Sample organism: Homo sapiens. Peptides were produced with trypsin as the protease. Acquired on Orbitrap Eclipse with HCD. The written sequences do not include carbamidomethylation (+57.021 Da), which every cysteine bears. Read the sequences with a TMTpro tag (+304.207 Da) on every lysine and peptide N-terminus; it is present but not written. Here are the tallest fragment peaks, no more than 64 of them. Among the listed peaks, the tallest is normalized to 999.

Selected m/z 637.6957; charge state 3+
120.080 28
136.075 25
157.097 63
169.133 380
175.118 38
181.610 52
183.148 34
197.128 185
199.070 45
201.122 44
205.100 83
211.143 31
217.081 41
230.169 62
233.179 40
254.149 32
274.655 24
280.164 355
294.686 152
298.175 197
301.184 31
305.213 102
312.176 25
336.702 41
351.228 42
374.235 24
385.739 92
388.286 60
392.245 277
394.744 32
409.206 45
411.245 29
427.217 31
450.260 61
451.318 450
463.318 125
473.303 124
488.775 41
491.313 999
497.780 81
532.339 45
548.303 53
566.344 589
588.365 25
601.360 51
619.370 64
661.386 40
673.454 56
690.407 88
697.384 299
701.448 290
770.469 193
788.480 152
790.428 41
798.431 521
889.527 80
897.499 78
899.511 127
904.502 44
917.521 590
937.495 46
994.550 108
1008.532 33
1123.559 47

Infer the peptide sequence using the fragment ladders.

Precursor at m/z 637.6957 and 3+, hence neutral mass 1910.065 Da.

Beginning at water plus a proton (19.018), read the y ions from the C-terminus:
y1 451.318: +432.300 = K(+304.21)
y2 566.344: +115.026 = D
y3 697.384: +131.040 = M
y4 798.431: +101.047 = T
y5 897.499: +99.068 = V
y6 994.550: +97.051 = P
End of the y ladder to MH+: 916.52 = residues not identified by this step

The b ladder begins at 1.007 (a proton) and is read from the N-terminus:
b1 392.245: +391.238 = S with the terminal +304.21
b2 491.313: +99.068 = V
b3 588.365: +97.052 = P
b4 701.448: +113.083 = L/I
b5 788.480: +87.032 = S
b6 917.521: +129.041 = E

The matching peptide is SVPLSEPVTMDK; 1910.068 Da is its calculated mass. Telling L from I takes more than these masses.

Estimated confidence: secure, 99%
Ion assignments: 169.133 = internal-VP-CO, 183.148 = internal-PL-CO, 197.128 = internal-VP, 199.070 = internal-SE-H2O, 201.122 = internal-LS, 211.143 = internal-PL, 217.081 = internal-SE, 280.164 = internal-PLS-H2O, 298.175 = internal-PLS, 305.213 = cleaved tag, 392.245 = b(1), 427.217 = internal-PLSE, 451.318 = y(1), 463.318 = a(2), 473.303 = b(2)-H2O, 488.775 = y(6)-H2O++, 491.313 = b(2), 497.780 = y(6)++, 566.344 = y(2), 588.365 = b(3), 673.454 = a(4), 697.384 = y(3), 701.448 = b(4), 770.469 = b(5)-H2O, 788.480 = b(5), 798.431 = y(4), 889.527 = a(6), 897.499 = y(5), 899.511 = b(6)-H2O, 917.521 = b(6), 994.550 = y(6)